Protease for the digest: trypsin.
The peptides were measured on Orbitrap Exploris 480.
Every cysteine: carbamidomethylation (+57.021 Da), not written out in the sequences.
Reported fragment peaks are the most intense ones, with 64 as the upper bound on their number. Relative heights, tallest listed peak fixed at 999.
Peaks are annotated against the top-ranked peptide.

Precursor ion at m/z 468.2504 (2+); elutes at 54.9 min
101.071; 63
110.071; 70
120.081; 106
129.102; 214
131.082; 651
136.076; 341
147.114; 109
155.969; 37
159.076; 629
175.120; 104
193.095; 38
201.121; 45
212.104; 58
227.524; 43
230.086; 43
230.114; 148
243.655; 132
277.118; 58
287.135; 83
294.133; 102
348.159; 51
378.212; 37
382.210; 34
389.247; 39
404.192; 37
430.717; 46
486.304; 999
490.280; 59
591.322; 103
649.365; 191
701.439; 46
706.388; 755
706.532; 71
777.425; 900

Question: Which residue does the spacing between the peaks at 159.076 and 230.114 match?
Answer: Measured gap 71.038 versus residue mass 71.037: a match to alanine (A).

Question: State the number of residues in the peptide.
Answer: The peptide has 9 residues.

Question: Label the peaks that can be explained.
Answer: 175.120 y1 +R | 389.247 y3 +LT | 486.304 y4 +P | 243.655 y4^2 | 649.365 y5 +Y | 706.388 y6 +G | 777.425 y7 +A | 159.076 b2 +SA | 230.114 b3 +A | 287.135 b4 +G | 212.104 b3-H2O | 131.082 a2 | 136.076 imm(Y)

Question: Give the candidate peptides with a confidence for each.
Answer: SAAGYPLTR
Match confidence: firm, 99%

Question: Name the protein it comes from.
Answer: LETM1 domain-containing protein YLH47, mitochondrial (YLH47, Q06493), residues 113 to 121.

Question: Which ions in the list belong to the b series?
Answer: b2, b3 and b4.

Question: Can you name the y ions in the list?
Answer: y1, y3, y4, y5, y6 and y7.

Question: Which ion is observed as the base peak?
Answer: You are looking at y4 at m/z 486.304, which corresponds to the last 4 residues (PLTR), charge 1+.